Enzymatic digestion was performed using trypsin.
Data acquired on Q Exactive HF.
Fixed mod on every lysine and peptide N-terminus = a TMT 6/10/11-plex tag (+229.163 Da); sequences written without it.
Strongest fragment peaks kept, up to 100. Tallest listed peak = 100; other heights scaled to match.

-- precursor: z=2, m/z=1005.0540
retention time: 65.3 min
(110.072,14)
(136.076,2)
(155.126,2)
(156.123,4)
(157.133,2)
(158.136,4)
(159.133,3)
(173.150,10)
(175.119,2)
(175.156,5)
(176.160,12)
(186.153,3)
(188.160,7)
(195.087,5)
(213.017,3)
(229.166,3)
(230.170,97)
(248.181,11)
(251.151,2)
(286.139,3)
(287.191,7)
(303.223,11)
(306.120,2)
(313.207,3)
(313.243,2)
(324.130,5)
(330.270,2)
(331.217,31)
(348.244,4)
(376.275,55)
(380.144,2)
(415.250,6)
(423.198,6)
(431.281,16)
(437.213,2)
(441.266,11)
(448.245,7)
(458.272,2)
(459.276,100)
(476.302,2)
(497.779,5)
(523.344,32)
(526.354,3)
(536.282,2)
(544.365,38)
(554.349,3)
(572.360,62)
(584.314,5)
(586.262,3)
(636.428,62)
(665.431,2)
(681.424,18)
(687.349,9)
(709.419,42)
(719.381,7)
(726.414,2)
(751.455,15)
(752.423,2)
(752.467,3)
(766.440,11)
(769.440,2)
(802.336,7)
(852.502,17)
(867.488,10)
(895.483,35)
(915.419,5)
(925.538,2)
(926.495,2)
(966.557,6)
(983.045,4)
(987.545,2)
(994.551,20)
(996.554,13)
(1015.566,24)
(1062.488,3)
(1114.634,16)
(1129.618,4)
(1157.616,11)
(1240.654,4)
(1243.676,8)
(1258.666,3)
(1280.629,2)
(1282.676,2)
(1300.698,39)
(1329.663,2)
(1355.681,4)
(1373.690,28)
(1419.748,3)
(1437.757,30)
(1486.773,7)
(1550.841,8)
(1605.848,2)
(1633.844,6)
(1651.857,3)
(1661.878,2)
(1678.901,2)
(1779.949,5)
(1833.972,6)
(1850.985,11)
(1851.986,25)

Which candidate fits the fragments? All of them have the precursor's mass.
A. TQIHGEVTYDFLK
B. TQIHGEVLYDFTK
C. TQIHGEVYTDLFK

Option: C; peptide: TQIHGEVYTDLFK. Matching the b and y ions to the spectrum gives 24 for A, 19 for B and 28 for C.

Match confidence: secure, 99%
Assigned peaks: b2 = 459.276; tag ion = 230.170; b3 = 572.360; y3 = 636.428; y1 = 376.275; b4 = 709.419; y9 = 1300.698; a3 = 544.365; b6 = 895.483; y2 = 523.344; b1 = 331.217; y10 = 1437.757; b10 = 1373.690; y6 = 1015.566; b7 = 994.551; a4 = 681.424; y5 = 852.502; a2 = 431.281; y7 = 1114.634; y4 = 751.455; imm(H) = 110.072; precursor-NH3++ = 996.554; b5 = 766.440; b8 = 1157.616; a1 = 303.223; b2-H2O = 441.266; a6 = 867.488; b10++ = 687.349; y11 = 1550.841; y8 = 1243.676; b6++ = 448.245; y10++ = 719.381; b11 = 1486.773; a7 = 966.557; internal HGEV = 423.198; b12 = 1633.844; b7++ = 497.779; internal HGE = 324.130; internal HG = 195.087; b10-H2O = 1355.681; a8 = 1129.618; b9-H2O = 1240.654; b3-H2O = 554.349; b9 = 1258.666; internal GEV = 286.139; y10-H2O = 1419.748; internal IH = 251.151; y12 = 1678.901; internal YTD = 380.144; y12-NH3 = 1661.878; a12 = 1605.848; imm(Y) = 136.076; internal IHGE = 437.213; y9-H2O = 1282.676; internal HGE-H2O = 306.120